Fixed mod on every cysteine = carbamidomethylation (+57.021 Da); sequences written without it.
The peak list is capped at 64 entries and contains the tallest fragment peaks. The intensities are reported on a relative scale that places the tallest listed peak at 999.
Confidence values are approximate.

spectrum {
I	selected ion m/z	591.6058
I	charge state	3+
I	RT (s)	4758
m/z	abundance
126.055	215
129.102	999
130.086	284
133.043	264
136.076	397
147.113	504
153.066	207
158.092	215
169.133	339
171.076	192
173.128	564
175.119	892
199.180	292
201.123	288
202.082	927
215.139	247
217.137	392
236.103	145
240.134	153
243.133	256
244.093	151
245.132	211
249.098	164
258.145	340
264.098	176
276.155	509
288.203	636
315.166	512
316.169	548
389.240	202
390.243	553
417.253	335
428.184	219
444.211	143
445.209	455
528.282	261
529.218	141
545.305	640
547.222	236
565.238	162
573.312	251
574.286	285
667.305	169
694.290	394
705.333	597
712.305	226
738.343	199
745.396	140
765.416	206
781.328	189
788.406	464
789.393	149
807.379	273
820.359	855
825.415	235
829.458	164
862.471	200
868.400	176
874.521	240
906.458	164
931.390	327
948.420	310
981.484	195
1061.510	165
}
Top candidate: [Acetyl]-EQQHFLQDCQELR
Match confidence: 85%
Formula: C74H113N23O26S; Theoretical neutral mass: 1771.7948 Da; Bond coverage: 10 of 12; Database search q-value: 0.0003; Protein match: Spectrin beta chain (Sptbn2, Q68FG2); Taxon: Mus musculus; Measured neutral mass: 1771.796 Da; Order taken from the database: E1-Q3
Identified fragments: 133.043: C(cam) immonium, 158.092: y1-NH3, 175.119: y1, 288.203: y2, 417.253: y3, 428.184: b3, 528.282: y4-NH3, 545.305: y4, 547.222: b4-H2O, 565.238: b4, 694.290: b5-H2O, 705.333: y5, 712.305: b5, 807.379: b6-H2O, 820.359: y6, 931.390: y7-NH3, 948.420: y7, 1061.510: y8

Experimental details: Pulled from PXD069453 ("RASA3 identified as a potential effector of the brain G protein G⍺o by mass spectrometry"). organism=Mus musculus. Conditions of this sample: material: whole brain lysate immunoprecipitate; treatment: control IgG IP; extract: gel plug in-gel tryptic digest. The peptides result from digestion with trypsin. These spectra were measured on Q Exactive Plus.